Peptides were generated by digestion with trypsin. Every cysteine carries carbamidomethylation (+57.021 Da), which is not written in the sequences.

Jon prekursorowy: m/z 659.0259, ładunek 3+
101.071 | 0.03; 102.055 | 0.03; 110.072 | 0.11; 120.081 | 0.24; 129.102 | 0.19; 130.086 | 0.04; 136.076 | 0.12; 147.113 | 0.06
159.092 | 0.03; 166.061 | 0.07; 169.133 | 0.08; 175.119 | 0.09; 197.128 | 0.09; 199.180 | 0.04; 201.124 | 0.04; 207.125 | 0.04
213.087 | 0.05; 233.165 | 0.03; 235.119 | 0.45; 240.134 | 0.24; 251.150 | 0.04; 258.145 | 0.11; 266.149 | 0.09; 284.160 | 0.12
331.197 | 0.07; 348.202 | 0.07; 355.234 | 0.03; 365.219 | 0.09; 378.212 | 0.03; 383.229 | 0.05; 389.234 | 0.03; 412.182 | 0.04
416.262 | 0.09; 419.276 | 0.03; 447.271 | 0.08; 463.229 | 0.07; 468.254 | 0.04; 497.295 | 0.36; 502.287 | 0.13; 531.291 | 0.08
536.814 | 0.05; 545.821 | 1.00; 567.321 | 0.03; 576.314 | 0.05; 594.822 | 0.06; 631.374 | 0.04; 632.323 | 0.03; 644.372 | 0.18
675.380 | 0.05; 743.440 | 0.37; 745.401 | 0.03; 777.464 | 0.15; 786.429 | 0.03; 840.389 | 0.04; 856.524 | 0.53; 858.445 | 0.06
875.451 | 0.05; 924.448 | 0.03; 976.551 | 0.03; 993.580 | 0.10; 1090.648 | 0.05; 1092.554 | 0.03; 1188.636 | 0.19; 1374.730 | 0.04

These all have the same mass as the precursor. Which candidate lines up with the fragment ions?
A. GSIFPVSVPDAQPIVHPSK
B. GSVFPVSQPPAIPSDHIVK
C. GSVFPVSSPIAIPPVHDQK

A (GSIFPVSVPDAQPIVHPSK). b and y ions with a match: 11 for A, 1 for B and 2 for C.

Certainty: near certain, 99%
Ions assigned:
immonium Q: 101.071
immonium H: 110.072
immonium F: 120.081
y1-H2O: 129.102
y1-NH3: 130.086
y1: 147.113
b3-H2O: 240.134
b3: 258.145
int PVS-H2O: 266.149
int PVS: 284.160
y3: 331.197
int PVSV: 383.229
y7++: 389.234
int PDAQ: 412.182
int PIVH: 447.271
y4: 468.254
y5: 567.321
y11++: 594.822
y7: 777.464
y9: 976.551
y11: 1188.636
y13: 1374.730
Another precursor seems to contribute: LDPHLVLDQLR/2 at m/z 659.88, with y1 175.119, y3 416.262, b4 463.229, y4 531.291, b5 576.314, y5 644.372, b6 675.380, y6 743.440, y7 856.524, y8 993.580